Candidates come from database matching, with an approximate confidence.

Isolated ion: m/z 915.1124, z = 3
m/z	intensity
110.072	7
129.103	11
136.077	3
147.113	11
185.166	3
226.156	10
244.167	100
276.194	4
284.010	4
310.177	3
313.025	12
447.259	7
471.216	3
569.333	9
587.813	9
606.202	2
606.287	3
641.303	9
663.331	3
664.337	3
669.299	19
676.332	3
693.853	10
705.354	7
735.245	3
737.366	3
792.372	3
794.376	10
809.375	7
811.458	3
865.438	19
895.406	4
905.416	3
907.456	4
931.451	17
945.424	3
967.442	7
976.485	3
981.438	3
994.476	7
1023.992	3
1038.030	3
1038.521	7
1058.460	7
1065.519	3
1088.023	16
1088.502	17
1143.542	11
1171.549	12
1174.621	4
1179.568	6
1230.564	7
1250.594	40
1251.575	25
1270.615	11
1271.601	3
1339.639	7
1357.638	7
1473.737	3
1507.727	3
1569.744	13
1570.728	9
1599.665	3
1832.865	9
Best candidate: SSAASQHPEYLVSPDPEHLEPIDPK
Confidence in the match: fairly confident
Close rivals: none in contention
Mass error: +0.6 ppm
Share of listed intensity explained: 57%
Bond coverage: 11 of 24
Protein: Nocturnin (NOCT, Q9UK39)
Organism: Homo sapiens
Order not shown by the fragments: S1-H7, P8-E9, P14-D15, P16-H18, L19-E20, P21-D23
Peak identities: imm. H at 110.072 | y1-H2O at 129.103 | imm. Y at 136.077 | y1 at 147.113 | y2-H2O at 226.156 | y2 at 244.167 | y5 at 569.333 | y10++ at 587.813 | a7 at 641.303 | b7 at 669.299 | y12++ at 693.853 | y13++ at 737.366 | y7 at 811.458 | b9 at 895.406 | y18++ at 1038.030 | b10 at 1058.460 | b20++ at 1088.023 | b11 at 1171.549 | y10 at 1174.621 | b23++ at 1250.594 | b12 at 1270.615 | b13-H2O at 1339.639 | b13 at 1357.638 | y13 at 1473.737 | b15 at 1569.744

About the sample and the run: The biological material was derived from Homo sapiens. MS/MS fragmentation: HCD.